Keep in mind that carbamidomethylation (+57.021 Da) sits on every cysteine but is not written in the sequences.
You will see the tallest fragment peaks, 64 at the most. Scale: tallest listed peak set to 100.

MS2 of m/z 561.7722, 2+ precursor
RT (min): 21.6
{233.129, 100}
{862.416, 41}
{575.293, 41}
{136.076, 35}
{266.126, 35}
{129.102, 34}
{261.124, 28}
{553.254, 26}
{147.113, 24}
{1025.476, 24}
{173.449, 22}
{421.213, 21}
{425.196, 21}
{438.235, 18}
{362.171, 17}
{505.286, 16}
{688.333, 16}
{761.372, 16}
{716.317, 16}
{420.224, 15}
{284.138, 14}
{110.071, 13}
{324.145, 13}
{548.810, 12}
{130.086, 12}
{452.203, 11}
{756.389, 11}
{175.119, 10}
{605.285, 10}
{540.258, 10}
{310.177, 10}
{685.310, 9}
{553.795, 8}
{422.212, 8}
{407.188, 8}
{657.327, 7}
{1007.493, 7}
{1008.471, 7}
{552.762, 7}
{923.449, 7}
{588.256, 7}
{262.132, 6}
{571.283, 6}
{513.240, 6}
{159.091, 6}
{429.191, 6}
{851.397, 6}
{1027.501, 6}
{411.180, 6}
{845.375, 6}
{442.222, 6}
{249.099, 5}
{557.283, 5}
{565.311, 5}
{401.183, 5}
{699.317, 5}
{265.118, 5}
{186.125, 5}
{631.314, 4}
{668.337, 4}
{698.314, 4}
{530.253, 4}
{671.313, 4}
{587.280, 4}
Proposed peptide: PYTWHQYK (0.99)
Elemental formula: C55H71N13O13
Monoisotopic mass: 1121.5294 Da
Precursor error: +0.4 ppm
Bond coverage: 7 of 7
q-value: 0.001
Source protein: Major outer membrane protein (HMPREF0397_1003, D5RCR8)
Position in protein: 295-302
Residues whose order the peaks leave open: none
Assigned peaks:
{233.129, 100} = a2
{862.416, 41} = y6
{575.293, 41} = y4
{136.076, 35} = immonium Y
{266.126, 35} = internal-HQ
{129.102, 34} = y1-H2O
{261.124, 28} = b2
{553.254, 26} = prec-NH3²⁺
{147.113, 24} = y1
{1025.476, 24} = y7
{173.449, 22} = ?
{421.213, 21} = ?
{425.196, 21} = internal-TWH
{438.235, 18} = y3
{362.171, 17} = b3
{505.286, 16} = ?
{688.333, 16} = ?
{761.372, 16} = y5
{716.317, 16} = ?
{420.224, 15} = y3-H2O
{284.138, 14} = ?
{110.071, 13} = immonium H
{324.145, 13} = internal-WH
{548.810, 12} = ?
{130.086, 12} = y1-NH3
{452.203, 11} = internal-WHQ
{756.389, 11} = ?
{175.119, 10} = ?
{605.285, 10} = ?
{540.258, 10} = ?
{310.177, 10} = y2
{685.310, 9} = b5
{553.795, 8} = ?
{422.212, 8} = ?
{407.188, 8} = b6²⁺
{657.327, 7} = ?
{1007.493, 7} = ?
{1008.471, 7} = ?
{552.762, 7} = prec-H2O²⁺
{923.449, 7} = ?
{588.256, 7} = internal-YTWH
{262.132, 6} = ?
{571.283, 6} = ?
{513.240, 6} = ?
{159.091, 6} = immonium W
{429.191, 6} = internal-HQY
{851.397, 6} = ?
{1027.501, 6} = ?
{411.180, 6} = ?
{845.375, 6} = ?
{442.222, 6} = ?
{249.099, 5} = ?
{557.283, 5} = y4-H2O
{565.311, 5} = ?
{401.183, 5} = ?
{699.317, 5} = ?
{265.118, 5} = internal-YT
{186.125, 5} = ?
{631.314, 4} = ?
{668.337, 4} = ?
{698.314, 4} = ?
{530.253, 4} = ?
{671.313, 4} = ?
{587.280, 4} = ?

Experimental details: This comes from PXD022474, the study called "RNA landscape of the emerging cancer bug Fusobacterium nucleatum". Sample: Fusobacterium nucleatum subsp. nucleatum ATCC 23726. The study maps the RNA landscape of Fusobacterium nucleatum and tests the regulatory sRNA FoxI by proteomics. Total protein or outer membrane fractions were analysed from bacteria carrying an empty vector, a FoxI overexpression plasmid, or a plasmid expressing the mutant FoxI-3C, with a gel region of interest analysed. Recorded for this sample: strain: ATCC 23726. The digestion used trypsin. Spectra were recorded on Orbitrap Fusion using HCD fragmentation.